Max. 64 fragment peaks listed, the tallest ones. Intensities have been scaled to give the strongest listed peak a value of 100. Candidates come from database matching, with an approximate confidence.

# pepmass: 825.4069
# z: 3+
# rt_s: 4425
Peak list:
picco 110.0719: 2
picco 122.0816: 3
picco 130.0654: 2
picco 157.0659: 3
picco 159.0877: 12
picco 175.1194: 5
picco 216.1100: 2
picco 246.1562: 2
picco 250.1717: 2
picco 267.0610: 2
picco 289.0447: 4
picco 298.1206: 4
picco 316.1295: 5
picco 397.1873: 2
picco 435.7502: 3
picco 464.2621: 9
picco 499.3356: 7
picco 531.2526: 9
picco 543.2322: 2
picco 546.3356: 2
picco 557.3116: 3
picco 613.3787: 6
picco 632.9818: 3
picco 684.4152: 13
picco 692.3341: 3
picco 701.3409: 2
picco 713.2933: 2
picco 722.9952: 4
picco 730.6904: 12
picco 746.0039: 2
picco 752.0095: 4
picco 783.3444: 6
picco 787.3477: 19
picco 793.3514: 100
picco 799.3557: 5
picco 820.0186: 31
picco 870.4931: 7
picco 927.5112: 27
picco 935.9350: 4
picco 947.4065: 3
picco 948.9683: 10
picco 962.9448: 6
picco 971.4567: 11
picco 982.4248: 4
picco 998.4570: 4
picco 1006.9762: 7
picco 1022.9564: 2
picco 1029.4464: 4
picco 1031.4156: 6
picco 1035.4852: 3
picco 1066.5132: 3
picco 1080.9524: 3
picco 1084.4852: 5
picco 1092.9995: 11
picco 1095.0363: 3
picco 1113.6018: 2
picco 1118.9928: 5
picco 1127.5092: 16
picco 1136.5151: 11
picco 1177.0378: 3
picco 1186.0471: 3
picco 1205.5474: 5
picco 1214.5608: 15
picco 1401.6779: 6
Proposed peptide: NQPTHPNNSGAAGDSVGWANPVKR (probable, 90%)
Elemental formula: C104H160N36O35
Calculated mass: 2473.1847 Da
Backbone bonds with an ion: 8 of 23
Peptide ends: one end was not made by the enzyme
Fragment ions: 110.07 = imm H | 175.12 = y1 | 250.17 = y4^2 | 435.75 = y7^2 | 464.26 = y8^2 | 499.34 = y4 | 557.31 = y10^2 | 613.38 = y5 | 684.42 = y6 | 870.49 = y7 | 927.51 = y8 | 948.97 = y19^2 | 1029.45 = b10-H2O

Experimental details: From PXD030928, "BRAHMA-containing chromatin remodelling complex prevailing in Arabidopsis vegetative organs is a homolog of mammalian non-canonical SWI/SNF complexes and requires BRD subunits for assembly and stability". The biological material was derived from Arabidopsis thaliana. Sample details: strain: Col-0; extract: GFP-Trap immunoprecipitate, on-bead tryptic digest. Peptides were produced with trypsin as the protease. Recorded on Orbitrap Exploris 480.